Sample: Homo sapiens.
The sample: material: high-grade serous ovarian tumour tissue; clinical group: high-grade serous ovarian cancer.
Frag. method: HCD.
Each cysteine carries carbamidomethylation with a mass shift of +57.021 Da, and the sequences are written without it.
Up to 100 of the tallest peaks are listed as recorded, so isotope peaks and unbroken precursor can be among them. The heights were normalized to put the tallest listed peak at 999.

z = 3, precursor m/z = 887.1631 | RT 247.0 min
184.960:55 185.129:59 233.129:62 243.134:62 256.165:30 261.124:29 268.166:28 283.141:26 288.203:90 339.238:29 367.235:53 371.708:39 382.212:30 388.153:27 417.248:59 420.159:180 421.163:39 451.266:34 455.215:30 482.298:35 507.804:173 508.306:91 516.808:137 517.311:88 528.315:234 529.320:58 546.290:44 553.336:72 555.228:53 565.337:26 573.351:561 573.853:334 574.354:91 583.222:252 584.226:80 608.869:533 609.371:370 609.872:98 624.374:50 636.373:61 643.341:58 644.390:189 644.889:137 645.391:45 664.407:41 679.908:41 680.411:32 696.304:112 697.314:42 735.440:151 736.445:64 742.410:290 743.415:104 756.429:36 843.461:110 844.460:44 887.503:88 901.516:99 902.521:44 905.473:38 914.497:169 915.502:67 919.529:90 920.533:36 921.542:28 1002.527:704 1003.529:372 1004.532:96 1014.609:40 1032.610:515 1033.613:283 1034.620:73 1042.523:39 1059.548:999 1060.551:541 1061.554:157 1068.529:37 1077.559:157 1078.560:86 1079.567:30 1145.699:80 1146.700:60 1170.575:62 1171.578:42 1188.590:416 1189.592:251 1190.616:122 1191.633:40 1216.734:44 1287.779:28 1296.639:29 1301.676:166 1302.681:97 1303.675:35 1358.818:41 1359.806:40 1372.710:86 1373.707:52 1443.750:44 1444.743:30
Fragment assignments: 185.129 (int. LA); 233.129 (int. PY-CO); 243.134 (int. LE); 256.165 (int. LAA); 261.124 (int. PY); 268.166 (int. PGL); 288.203 (y2+); 339.238 (a4+); 367.235 (b4+); 371.708 (y6++); 417.248 (y3+); 455.215 (int. PVEE); 482.298 (int. PSLLA); 546.290 (y4+); 553.336 (int. PSLLAA); 565.337 (int. PGLPSL); 664.407 (b7+); 735.440 (b8+); 736.445 (b8+ isotope); 742.410 (y6+); 743.415 (y6+ isotope); 901.516 (b10-H2O+); 902.521 (b10-H2O+ isotope); 905.473 (y7+); 914.497 (y17++); 919.529 (b10+); 920.533 (b10+ isotope); 921.542 (b10+ 2nd isotope); 1002.527 (y8+); 1003.529 (y8+ isotope); 1004.532 (y8+ 2nd isotope); 1014.609 (b11-H2O+); 1032.610 (b11+); 1033.613 (b11+ isotope); 1034.620 (b11+ 2nd isotope); 1042.523 (y9-NH3+); 1059.548 (y9+); 1060.551 (y9+ isotope); 1061.554 (y9+ 2nd isotope); 1145.699 (b12+); 1146.700 (b12+ isotope); 1170.575 (y10-H2O+); 1171.578 (y10-H2O+ isotope); 1188.590 (y10+); 1189.592 (y10+ isotope); 1216.734 (b13+); 1287.779 (b14+); 1301.676 (y11+); 1302.681 (y11+ isotope); 1303.675 (y11+ 2nd isotope); 1358.818 (b15+); 1372.710 (y12+); 1373.707 (y12+ isotope); 1443.750 (y13+); 1444.743 (y13+ isotope)
Assignment: VPGLPSLAPSLLAAALEGPYPVEEIR (0.98)
PTMs: none
Matched intensity: 58%
Protein match: Protein scribble homolog (SCRIB, Q14160)